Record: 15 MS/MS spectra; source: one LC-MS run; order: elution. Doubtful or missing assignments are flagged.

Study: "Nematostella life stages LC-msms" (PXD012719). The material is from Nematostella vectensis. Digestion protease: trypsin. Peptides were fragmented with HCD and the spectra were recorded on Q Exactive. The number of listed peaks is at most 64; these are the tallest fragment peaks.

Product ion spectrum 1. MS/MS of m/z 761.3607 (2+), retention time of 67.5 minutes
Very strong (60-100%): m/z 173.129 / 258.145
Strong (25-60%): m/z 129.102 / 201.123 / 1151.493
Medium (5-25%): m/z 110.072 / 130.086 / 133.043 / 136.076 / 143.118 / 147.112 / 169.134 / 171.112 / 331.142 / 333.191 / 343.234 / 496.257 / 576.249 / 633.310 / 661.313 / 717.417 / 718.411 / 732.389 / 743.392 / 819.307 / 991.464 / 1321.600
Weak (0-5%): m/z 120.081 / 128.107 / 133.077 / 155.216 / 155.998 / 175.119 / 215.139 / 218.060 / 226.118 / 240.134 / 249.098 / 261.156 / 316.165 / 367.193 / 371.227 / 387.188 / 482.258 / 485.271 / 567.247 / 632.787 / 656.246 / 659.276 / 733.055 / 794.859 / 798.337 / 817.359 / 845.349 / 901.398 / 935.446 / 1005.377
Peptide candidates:
#1 TVGIC[+57.0215]GSDVHYWK | 99%
Precursor error: -0.9 ppm
Explained intensity: 80%
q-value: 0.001
Explained peaks: 173.13 [a2] | 258.15 [b3] | 201.12 [b2] | 129.10 [y1-H2O] | 1151.49 [y9] | 133.04 [C(cam) immonium] | 1321.60 [y11] | 991.46 [y8] | 143.12 [internal GI-CO] | 576.25 [y9^2] | 110.07 [H immonium] | 496.26 [y3] | 333.19 [y2] | 343.23 [a4] | 633.31 [y4] | 147.11 [y1] | 732.39 [y5] | 136.08 [Y immonium] | 130.09 [y1-NH3] | 171.11 [internal GI] | 331.14 [internal GIC[+57.0215]] | 632.79 [y10^2] | 371.23 [b4] | 567.25 [y9-H2O^2] | 316.17 [y2-NH3] | 240.13 [b3-H2O] | 218.06 [internal C[+57.0215]G]

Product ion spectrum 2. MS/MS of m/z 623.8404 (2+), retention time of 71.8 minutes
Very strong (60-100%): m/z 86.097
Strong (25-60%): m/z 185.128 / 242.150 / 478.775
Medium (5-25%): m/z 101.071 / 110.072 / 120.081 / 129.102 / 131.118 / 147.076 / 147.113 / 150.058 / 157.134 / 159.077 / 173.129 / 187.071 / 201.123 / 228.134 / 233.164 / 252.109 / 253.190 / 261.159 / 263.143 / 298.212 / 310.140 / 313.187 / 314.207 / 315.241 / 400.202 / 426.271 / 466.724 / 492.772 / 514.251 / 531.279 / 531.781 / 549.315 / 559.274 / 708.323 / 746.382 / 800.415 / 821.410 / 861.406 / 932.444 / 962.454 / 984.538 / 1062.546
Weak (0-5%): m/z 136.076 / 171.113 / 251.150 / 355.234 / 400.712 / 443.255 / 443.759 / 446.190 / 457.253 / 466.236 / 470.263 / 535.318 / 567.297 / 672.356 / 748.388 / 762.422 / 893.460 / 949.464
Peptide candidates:
#1 LALQIGHNHLM | 99%
Precursor error: +0.8 ppm
Explained intensity: 57%
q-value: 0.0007
Explained peaks: 86.10 [L/I immonium] | 185.13 [b2] | 242.15 [internal LQ] | 157.13 [a2] | 708.32 [y6] | 492.77 [b9^2] | 821.41 [y7] | 298.21 [b3] | 426.27 [b4] | 110.07 [H immonium] | 531.78 [y9^2] | 101.07 [Q immonium] | 263.14 [y2] | 932.44 [y8-NH3] | 313.19 [internal ALQ] | 984.54 [b9] | 466.72 [y8-NH3^2] | 1062.55 [y9] | 549.32 [b10^2] | 252.11 [internal HN] | 150.06 [y1] | 400.20 [y3] | 567.30 [y10^2] | 446.19 [internal GHNH] | 949.46 [y8] | 251.15 [internal HL] | 171.11 [internal IG] | 355.23 [internal LQI]

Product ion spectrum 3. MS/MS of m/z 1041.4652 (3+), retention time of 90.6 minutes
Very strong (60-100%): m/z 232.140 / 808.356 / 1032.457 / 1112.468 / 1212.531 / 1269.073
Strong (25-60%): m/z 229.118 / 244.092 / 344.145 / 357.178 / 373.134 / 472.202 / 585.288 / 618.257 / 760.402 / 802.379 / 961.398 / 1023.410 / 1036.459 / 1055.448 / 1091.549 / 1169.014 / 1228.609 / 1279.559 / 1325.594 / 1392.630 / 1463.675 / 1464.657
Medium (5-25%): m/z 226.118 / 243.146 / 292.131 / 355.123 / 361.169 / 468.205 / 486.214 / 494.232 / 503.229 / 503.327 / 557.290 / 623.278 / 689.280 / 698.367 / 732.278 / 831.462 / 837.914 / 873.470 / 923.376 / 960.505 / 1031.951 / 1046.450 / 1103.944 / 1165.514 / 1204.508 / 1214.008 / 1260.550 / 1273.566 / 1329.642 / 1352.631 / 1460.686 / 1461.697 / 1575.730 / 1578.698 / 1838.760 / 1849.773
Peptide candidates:
#1 VEDQILSINGMGC[+57.0215]EDMTHMEAQESIKR at M+1 | 90%
Explained intensity: 49%
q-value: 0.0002
Explained peaks: 1269.07 [y22^2] | 1212.53 [y21^2] | 1112.47 [y19^2] | 229.12 [b2] | 244.09 [internal DQ] | 472.20 [b4] | 585.29 [b5] | 1169.01 [y20^2] | 1055.45 [y18^2] | 344.15 [b3] | 1228.61 [y10] | 1091.55 [y9] | 373.13 [internal EDQ] | 357.18 [internal DQI] | 961.40 [y16^2] | 1325.59 [y23^2] | 355.12 [internal EDQ-H2O] | 960.51 [y8] | 831.46 [y7] | 1260.55 [y22-NH3^2] | 1103.94 [y19-NH3^2] | 698.37 [b6] | 1046.45 [y18-H2O^2] | 557.29 [a5] | 1329.64 [y11] | 1575.73 [y13] | 503.33 [y4] | 1461.70 [y12 iso1] | 1460.69 [y12]

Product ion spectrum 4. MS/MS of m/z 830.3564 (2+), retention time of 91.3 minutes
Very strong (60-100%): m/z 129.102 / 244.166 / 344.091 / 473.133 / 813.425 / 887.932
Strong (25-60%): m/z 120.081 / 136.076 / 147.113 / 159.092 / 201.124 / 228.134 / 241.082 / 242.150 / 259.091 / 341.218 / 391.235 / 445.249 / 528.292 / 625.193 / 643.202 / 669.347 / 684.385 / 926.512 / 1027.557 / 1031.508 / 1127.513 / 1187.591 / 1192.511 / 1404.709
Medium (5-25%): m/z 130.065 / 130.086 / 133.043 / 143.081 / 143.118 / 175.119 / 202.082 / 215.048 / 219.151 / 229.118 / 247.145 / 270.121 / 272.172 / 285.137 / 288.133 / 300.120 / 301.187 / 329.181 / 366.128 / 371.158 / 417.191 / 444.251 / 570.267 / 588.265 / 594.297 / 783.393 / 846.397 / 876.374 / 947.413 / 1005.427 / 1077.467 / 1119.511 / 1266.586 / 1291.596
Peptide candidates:
#1 C[+39.9949]AEEC[+57.0215]TIEGVHFPK | 75%
#2 something unlisted | 25%
Explained peaks: 244.17 [y2] | 813.43 [y7] | 473.13 [b4] | 129.10 [y1-H2O] | 344.09 [b3] | 684.39 [y6] | 120.08 [F immonium] | 147.11 [y1] | 1027.56 [y9] | 391.24 [y3] | 926.51 [y8] | 1187.59 [y10] | 528.29 [y4] | 594.30 [y10^2] | 130.09 [y1-NH3] | 215.05 [b2] | 133.04 [C(cam) immonium]

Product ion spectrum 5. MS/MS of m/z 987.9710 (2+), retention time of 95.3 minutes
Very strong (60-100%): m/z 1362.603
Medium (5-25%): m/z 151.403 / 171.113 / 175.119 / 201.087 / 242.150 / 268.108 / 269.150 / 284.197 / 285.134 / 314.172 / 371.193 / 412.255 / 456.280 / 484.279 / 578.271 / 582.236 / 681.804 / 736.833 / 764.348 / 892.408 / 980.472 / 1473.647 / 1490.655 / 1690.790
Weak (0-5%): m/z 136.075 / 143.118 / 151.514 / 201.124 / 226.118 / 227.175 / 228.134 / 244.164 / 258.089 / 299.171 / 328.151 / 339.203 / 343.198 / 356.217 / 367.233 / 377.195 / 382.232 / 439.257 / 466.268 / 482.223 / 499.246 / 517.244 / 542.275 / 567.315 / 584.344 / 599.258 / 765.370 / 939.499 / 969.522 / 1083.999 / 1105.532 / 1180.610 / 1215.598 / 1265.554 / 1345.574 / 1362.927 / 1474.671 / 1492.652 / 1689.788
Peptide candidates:
#1 AELGLQPC[+57.0215]NVQWSNAMR at M+1 | 99%
Explained intensity: 72%
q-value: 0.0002
Explained peaks: 1362.60 [y11] | 201.09 [b2] | 371.19 [b4] | 456.28 [a5] | 764.35 [y6] | 892.41 [y7] | 484.28 [b5] | 1490.66 [y12] | 578.27 [y5] | 175.12 [y1] | 242.15 [internal LQ] | 681.80 [y11^2] | 171.11 [internal LG] | 736.83 [y12-H2O^2] | 314.17 [b3] | 1473.65 [y12-NH3] | 284.20 [internal LGL] | 412.26 [internal LGLQ] | 299.17 [internal GLQ] | 377.20 [y3] | 1265.55 [y10] | 1105.53 [y9] | 343.20 [a4] | 258.09 [internal PC[+57.0215]] | 226.12 [internal QP] | 1345.57 [y11-NH3] | 339.20 [internal LQP] | 228.13 [internal VQ] | 143.12 [internal LG-CO] | 466.27 [b5-H2O] | 599.26 [internal PC[+57.0215]NVQ]

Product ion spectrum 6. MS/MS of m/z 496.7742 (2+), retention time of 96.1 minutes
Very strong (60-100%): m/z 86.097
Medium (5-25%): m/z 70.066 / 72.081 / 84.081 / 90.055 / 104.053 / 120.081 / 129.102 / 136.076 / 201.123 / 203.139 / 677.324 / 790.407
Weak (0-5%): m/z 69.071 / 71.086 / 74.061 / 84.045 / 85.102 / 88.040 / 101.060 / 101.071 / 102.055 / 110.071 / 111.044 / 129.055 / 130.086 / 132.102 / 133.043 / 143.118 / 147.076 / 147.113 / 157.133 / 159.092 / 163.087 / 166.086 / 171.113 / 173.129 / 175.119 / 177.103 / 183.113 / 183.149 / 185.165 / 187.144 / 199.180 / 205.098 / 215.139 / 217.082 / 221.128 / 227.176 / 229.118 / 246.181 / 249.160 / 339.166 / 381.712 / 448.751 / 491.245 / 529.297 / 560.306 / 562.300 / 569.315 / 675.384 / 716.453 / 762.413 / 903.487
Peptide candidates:
#1 DIRYELLA | 80%
#2 something unlisted | 20%
Explained peaks: 86.10 [L/I immonium] | 790.41 [b6] | 677.32 [b5] | 136.08 [Y immonium] | 90.06 [y1] | 203.14 [y2] | 201.12 [a2] | 84.05 [E-H2O immonium] | 102.06 [E immonium] | 229.12 [b2] | 762.41 [a6] | 562.30 [internal IRYE] | 199.18 [internal LL-CO] | 88.04 [a1] | 227.18 [internal LL] | 903.49 [b7] | 339.17 [b5^2]

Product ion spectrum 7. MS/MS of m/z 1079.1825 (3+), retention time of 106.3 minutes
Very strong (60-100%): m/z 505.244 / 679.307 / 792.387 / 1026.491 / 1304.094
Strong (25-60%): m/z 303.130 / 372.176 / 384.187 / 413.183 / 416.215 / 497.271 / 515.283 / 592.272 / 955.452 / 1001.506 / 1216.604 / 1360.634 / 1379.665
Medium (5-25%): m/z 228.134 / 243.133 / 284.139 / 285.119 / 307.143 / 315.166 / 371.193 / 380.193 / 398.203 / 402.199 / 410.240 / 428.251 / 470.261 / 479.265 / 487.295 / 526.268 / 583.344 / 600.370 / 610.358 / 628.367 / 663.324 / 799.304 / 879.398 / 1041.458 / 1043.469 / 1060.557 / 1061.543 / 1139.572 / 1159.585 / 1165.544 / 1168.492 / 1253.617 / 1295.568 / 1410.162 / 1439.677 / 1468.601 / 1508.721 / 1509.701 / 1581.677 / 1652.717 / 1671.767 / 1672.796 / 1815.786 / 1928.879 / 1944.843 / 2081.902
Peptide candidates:
#1 LSSGAVLPWEIHESSSDGENIAYLSSPTC[+57.0215]K at M+1 | 99%
Explained intensity: 66%
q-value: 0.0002
Explained peaks: 1304.09 [y23^2] | 505.24 [y4] | 792.39 [y7] | 1026.49 [y9] | 679.31 [y6] | 955.45 [y8] | 515.28 [b6] | 497.27 [b6-H2O] | 592.27 [y5] | 1360.63 [y24^2] | 303.13 [internal SSGA] | 416.22 [b5] | 413.18 [internal PWE] | 1295.57 [y23-NH3^2] | 1439.68 [y13] | 307.14 [y2] | 315.17 [internal SGAV] | 1815.79 [y17] | 243.13 [internal EI] | 1508.72 [y28-H2O^2] | 1253.62 [y11] | 526.27 [internal LPWE] | 628.37 [b7] | 1139.57 [y10] | 398.20 [b5-H2O] | 228.13 [internal NI] | 663.32 [internal PWEIH] | 610.36 [b7-H2O] | 1410.16 [y25^2] | 600.37 [a7] | 1944.84 [y18] | 2081.90 [y19] | 1041.46 [y19^2] | 380.19 [internal EIH] | 284.14 [internal PW]

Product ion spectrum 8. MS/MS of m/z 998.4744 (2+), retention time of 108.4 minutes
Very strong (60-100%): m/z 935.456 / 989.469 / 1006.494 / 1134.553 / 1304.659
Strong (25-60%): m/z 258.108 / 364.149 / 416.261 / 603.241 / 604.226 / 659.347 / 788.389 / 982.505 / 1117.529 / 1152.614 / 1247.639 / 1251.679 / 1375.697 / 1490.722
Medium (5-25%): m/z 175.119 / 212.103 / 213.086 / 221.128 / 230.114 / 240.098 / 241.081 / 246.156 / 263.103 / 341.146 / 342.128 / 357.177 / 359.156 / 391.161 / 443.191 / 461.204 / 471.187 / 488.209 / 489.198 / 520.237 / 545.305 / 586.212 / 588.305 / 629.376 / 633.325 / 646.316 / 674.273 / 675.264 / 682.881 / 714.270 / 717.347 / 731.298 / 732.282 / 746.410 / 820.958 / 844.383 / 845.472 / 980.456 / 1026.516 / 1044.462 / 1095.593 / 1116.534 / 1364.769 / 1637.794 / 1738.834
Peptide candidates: no confident match

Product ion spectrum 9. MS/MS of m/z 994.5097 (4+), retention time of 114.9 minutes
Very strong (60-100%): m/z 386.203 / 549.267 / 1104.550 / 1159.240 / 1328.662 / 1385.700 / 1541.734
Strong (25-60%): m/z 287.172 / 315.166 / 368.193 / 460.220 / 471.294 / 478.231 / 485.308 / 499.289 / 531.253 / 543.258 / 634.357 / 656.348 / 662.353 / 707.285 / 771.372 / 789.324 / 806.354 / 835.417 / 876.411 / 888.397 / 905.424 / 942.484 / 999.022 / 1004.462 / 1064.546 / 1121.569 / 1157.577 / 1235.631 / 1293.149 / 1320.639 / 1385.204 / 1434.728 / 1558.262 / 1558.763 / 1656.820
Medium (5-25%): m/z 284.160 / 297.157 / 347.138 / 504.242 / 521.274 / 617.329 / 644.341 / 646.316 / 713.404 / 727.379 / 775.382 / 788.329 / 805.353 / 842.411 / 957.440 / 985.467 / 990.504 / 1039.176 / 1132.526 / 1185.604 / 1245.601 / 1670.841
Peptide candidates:
#1 AISGGLYPVSC[+57.0215]VLADDQVMLTIKPGEHGSTYGGNPLGAK at M+2 | 90%
Explained intensity: 60%
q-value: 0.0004
Explained peaks: 1104.55 [y32^3] | 1385.70 [y27^2 iso1] | 1541.73 [y16] | 1328.66 [y26^2] | 386.20 [b5] | 1558.76 [y30^2 iso1] | 1064.55 [y11] | 771.37 [y16^2] | 499.29 [b6] | 662.35 [b7] | 315.17 [internal ISGG] | 1385.20 [y27^2] | 835.42 [y17^2] | 1293.15 [y25^2] | 656.35 [internal PVSC[+57.0215]VL] | 942.48 [y19^2] | 471.29 [a6] | 543.26 [internal PVSC[+57.0215]V] | 460.22 [internal SC[+57.0215]VL] | 634.36 [a7] | 999.02 [y20^2] | 485.31 [y5] | 368.19 [b5-H2O] | 1558.26 [y30^2] | 1434.73 [y28^2] | 1121.57 [y12] | 1235.63 [y24^2] | 284.16 [internal PVS] | 347.14 [internal VSC[+57.0215]] | 644.34 [b7-H2O] | 713.40 [y8] | 1039.18 [y30^3] | 990.50 [y20-NH3^2]

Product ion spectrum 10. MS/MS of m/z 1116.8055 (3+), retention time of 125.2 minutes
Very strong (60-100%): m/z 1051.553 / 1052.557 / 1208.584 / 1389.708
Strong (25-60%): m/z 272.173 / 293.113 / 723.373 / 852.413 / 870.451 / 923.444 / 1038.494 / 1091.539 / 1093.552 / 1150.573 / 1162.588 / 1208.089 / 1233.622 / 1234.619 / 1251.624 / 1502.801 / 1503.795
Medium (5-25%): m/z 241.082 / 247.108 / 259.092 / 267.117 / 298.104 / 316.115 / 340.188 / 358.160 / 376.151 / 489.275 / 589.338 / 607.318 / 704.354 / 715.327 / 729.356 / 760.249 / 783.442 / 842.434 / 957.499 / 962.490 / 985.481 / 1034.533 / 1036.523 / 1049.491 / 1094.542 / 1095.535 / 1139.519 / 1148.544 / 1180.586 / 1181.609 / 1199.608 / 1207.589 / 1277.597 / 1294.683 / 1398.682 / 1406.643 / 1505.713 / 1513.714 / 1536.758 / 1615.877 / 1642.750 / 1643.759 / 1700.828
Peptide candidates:
#1 EDLAALEKDYEEVGVDSVEGEGEEEEGEEY at M+1 | 90%
Explained intensity: 13%
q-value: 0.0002
Explained peaks: 293.11 [y2-H2O] | 870.45 [b8] | 1406.64 [b12] | 1277.60 [b11] | 1643.76 [b15-H2O] | 1505.71 [b13] | 358.16 [b3] | 985.48 [b9] | 1148.54 [b10] | 1139.52 [b21^2]

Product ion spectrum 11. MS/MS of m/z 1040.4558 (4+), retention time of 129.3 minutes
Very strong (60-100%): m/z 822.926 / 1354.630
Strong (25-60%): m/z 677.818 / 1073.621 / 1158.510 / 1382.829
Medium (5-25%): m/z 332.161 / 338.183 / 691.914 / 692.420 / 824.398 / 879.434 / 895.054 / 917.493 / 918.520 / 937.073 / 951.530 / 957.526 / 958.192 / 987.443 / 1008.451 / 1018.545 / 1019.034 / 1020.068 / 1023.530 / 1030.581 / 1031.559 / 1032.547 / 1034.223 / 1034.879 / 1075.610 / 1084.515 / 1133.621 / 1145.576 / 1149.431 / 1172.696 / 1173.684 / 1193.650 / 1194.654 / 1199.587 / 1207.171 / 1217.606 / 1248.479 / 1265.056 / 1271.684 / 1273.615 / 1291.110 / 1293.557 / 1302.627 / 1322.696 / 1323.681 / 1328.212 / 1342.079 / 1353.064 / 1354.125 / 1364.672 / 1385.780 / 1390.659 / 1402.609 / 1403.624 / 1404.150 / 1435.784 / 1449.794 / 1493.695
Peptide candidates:
#1 GMFHGGDSDSTGVMAGAWWGALHGFDGVPVGNYEEVEYR at M+1 | 60%
#2 something unlisted | 40%
Explained peaks: 1354.63 [y11] | 677.82 [y11^2] | 1158.51 [y9] | 1353.06 [b27^2] | 1402.61 [b28^2] | 987.44 [y7] | 338.18 [y2] | 1493.70 [y13-NH3] | 1149.43 [b12]

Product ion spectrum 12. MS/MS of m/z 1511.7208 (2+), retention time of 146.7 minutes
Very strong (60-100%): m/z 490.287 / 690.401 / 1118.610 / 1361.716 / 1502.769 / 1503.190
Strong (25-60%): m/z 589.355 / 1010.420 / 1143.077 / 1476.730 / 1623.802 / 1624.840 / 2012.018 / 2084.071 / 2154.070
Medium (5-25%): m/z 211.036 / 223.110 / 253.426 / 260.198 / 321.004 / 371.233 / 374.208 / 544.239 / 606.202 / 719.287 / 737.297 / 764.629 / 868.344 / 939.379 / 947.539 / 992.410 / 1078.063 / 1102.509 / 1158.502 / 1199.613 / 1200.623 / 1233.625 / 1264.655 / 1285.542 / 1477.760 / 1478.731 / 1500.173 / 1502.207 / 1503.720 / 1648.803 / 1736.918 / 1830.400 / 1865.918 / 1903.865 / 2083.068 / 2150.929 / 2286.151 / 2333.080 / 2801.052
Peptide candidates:
#1 SYEDELMAAFQIFDKDGNGSITVTELK at M+1 | 99%
Explained intensity: 61%
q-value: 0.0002
Explained peaks: 1118.61 [y11] | 1361.72 [y13] | 690.40 [y6] | 490.29 [y4] | 2012.02 [y18] | 1010.42 [b9] | 1623.80 [y15] | 2084.07 [y19 iso1] | 2154.07 [y20] | 1476.73 [y14] | 1143.08 [y21^2] | 589.36 [y5] | 939.38 [b8] | 737.30 [b6] | 1736.92 [y16] | 260.20 [y2] | 2083.07 [y19] | 947.54 [y9] | 1903.87 [b16] | 1285.54 [b11] | 1233.63 [y12] | 1199.61 [y22^2] | 719.29 [b6-H2O] | 992.41 [b9-H2O] | 1502.21 [precursor-H2O^2] | 606.20 [b5-H2O] | 868.34 [b7] | 223.11 [a2] | 371.23 [y3-H2O]

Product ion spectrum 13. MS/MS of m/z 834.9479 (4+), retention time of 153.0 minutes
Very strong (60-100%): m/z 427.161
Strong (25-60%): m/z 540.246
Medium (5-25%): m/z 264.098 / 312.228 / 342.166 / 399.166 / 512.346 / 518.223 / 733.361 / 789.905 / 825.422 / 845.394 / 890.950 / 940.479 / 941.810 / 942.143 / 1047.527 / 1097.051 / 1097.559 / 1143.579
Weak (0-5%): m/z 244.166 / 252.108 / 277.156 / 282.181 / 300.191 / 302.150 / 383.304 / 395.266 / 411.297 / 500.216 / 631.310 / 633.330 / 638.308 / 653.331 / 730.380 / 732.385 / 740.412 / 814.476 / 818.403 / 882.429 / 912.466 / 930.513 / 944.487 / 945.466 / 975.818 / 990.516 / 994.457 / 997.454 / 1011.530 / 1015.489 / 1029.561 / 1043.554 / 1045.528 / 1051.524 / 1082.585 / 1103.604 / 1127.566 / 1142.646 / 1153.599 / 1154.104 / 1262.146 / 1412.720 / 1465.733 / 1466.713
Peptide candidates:
#1 VIVVTPGFTDIVDVVMAIANHPNAEVYSHVK at M+2 | 90%
Explained intensity: 37%
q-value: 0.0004
Explained peaks: 312.23 [b3] | 890.95 [y16^2] | 940.48 [y17^2] | 1143.58 [y10] | 942.14 [y26^3 iso1] | 825.42 [y15^2] | 1047.53 [y19^2] | 518.22 [internal PGFTD] | 1097.56 [y20^2 iso1] | 789.91 [y14^2] | 1097.05 [y20^2] | 941.81 [y26^3] | 512.35 [b5] | 733.36 [y13^2] | 411.30 [b4] | 1029.56 [b10] | 1154.10 [y21^2 iso1] | 631.31 [internal PGFTDI] | 302.15 [internal PGF] | 282.18 [internal VVT-H2O] | 633.33 [y5] | 1465.73 [y13] | 1153.60 [y21^2] | 882.43 [y16-NH3^2] | 300.19 [internal VVT] | 1142.65 [b11] | 383.30 [a4]

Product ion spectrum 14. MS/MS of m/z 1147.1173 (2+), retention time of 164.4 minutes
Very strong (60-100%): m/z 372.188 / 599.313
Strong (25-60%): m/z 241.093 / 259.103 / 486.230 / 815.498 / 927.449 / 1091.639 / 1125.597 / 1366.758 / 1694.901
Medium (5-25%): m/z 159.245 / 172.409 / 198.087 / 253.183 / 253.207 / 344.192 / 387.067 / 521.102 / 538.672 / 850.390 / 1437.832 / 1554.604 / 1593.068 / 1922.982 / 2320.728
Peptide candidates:
#1 [+43.0058]-TNINIEQAFQYLAQDILKK | 40%
#2 something unlisted | 60%
Explained peaks: 372.19 [b3] | 599.31 [b5] | 486.23 [b4] | 241.09 [b2-H2O] | 1694.90 [y14] | 1091.64 [y9] | 259.10 [b2] | 927.45 [b8] | 815.50 [y7] | 1366.76 [y11] | 344.19 [a3]

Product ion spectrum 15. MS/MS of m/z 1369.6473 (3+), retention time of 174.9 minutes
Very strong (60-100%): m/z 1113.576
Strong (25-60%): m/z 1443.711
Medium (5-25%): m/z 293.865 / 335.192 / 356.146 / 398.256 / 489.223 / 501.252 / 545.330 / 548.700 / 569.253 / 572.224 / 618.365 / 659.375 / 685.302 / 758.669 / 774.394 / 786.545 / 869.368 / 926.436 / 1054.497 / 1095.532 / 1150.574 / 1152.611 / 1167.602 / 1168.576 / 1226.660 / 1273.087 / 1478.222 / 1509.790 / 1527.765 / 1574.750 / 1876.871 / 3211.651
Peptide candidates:
#1 DTPEEIIQQLFNVAN[+0.9840]YNNIAENMGC[+57.0215]LPELDNPLSTK at M+1 | 20%
#2 DTPEEIIQQLFNVANYNN[+0.9840]IAENMGC[+57.0215]LPELDNPLSTK at M+1 | 20%
#3 DTPEEIIQQLFNVANYN[+0.9840]NIAENMGC[+57.0215]LPELDNPLSTK at M+1 | 20%
#4 DTPEEIIQQLFNVANYNNIAEN[+0.9840]MGC[+57.0215]LPELDNPLSTK at M+1 | 20%
#5 something unlisted | 20%
Explained peaks for the leading candidate: 1113.58 [y10] | 1443.71 [y13] | 356.15 [internal PEE] | 659.38 [y6] | 1226.66 [y11] | 545.33 [y5] | 1527.77 [b13] | 1167.60 [b10] | 572.22 [b5] | 685.30 [b6] | 1054.50 [b9] | 1574.75 [y14] | 774.39 [y7] | 1876.87 [b16] | 335.19 [y3] | 926.44 [b8] | 1150.57 [b10-NH3] | 569.25 [internal PELDN]